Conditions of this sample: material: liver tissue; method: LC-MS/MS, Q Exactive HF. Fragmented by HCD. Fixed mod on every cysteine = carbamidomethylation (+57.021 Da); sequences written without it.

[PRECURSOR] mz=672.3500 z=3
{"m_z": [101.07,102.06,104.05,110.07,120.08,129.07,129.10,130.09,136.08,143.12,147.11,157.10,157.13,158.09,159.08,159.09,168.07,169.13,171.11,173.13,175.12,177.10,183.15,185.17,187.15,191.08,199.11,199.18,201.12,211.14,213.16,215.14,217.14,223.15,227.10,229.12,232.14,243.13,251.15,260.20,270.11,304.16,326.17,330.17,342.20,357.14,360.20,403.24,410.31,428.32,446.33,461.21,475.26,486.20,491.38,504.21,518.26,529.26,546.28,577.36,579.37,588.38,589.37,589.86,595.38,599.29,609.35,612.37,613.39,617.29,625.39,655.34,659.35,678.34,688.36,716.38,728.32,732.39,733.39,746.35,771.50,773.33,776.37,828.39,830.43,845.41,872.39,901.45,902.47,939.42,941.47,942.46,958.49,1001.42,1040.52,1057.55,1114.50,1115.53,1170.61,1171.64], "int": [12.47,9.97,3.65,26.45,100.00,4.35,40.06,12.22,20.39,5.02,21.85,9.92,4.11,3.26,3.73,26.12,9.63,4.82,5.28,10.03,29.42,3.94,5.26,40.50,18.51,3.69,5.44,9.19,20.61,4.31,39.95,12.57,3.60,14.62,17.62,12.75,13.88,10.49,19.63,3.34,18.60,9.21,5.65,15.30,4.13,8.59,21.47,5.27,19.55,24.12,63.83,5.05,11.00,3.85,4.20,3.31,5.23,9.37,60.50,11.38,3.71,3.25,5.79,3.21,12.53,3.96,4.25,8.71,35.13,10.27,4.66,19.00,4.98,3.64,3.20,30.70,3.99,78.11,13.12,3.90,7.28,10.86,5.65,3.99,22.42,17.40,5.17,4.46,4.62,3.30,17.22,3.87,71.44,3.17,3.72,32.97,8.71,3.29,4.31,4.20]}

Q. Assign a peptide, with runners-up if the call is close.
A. VLEPGDSFLVGANGIWGQR
P(correct): 99%
Close rivals: none close

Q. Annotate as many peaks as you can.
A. 101.07 immonium Q | 102.06 immonium E | 120.08 immonium F | 158.09 y1-17 | 159.09 immonium W | 175.12 y1 | 185.17 a2 | 213.16 b2 | 270.11 internal PGD | 342.20 b3 | 357.14 internal PGDS | 360.20 y3 | 504.21 internal PGDSF | 529.26 y4-17 | 546.28 y4 | 617.29 internal PGDSFL | 659.35 y5 | 716.38 y6 | 830.43 y7 | 845.41 b8 | 901.45 y8 | 941.47 y9-17 | 958.49 b9 | 1040.52 y10-17 | 1057.55 b10

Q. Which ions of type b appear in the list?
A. b2, b3, b8, b9 and b10.

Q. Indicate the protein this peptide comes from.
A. Alanine--glyoxylate aminotransferase (AGXT, P21549), residues 93 to 111.